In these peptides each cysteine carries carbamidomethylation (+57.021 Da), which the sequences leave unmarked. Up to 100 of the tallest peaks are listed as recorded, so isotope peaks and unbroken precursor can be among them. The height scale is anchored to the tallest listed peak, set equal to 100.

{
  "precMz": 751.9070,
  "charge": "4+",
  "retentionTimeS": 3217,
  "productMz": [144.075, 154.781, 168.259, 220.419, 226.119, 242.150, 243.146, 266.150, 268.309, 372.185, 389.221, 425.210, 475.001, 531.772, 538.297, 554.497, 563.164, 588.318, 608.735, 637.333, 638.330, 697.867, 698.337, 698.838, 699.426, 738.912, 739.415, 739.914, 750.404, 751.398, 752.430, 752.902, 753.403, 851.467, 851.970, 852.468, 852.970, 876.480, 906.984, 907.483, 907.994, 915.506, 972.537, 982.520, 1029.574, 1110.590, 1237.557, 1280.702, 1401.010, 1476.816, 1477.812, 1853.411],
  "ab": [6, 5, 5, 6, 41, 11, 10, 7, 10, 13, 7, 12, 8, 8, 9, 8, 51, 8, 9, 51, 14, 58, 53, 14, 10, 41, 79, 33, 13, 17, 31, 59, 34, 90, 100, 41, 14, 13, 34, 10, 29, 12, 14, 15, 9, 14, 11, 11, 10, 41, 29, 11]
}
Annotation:
y16(2+) M+1 851.970
y16(2+) 851.467
y14(2+) M+1 739.415
b6 637.333
y14(2+) 738.912
y14 1476.816
b2-17 226.119
y16(2+) M+2 852.468
y17-17(2+) 906.984
y14(2+) M+2 739.914
y14 M+1 1477.812
y9 982.520
y10 1110.590
y16(2+) M+3 852.970
b3 372.185
y17(2+) 915.506
y12 1280.702
internal QL 242.150
y17-17(2+) M+1 907.483
b2 243.146
y6 699.426
internal PAQQL 538.297
internal PPA 266.150
Possible identities:
1) NKEPPAPAQQLQPQPVAVQGPEPARVEK as its M+1 isotope - highly likely
Modifications: none; Chemical formula: C132H215N39O41; Theoretical neutral mass: 3002.5938 Da; Bonds covered: 10 of 27; Protein match: Putative divalent cation/proton antiporter TMEM165 (TMEM165, Q9HC07); Taxon: Homo sapiens; Order not shown by the fragments: N1-K2, P4-A6, P7-L11, P13-Q14, P15-V16, A17-V18, G20-E22, P23-K28

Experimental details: The biological material was derived from Homo sapiens. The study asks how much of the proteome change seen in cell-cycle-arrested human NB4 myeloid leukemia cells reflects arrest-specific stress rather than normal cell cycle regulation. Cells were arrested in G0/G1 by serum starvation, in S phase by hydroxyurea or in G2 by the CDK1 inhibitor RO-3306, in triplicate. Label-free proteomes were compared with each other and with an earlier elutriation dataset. Sample conditions: strain: NB4; material: cells; medium: RPMI-1640; method: label-free nanoLC-MS/MS, Q Exactive, Top10 HCD. The proteins were cleaved with trypsin. The fragmentation method was HCD.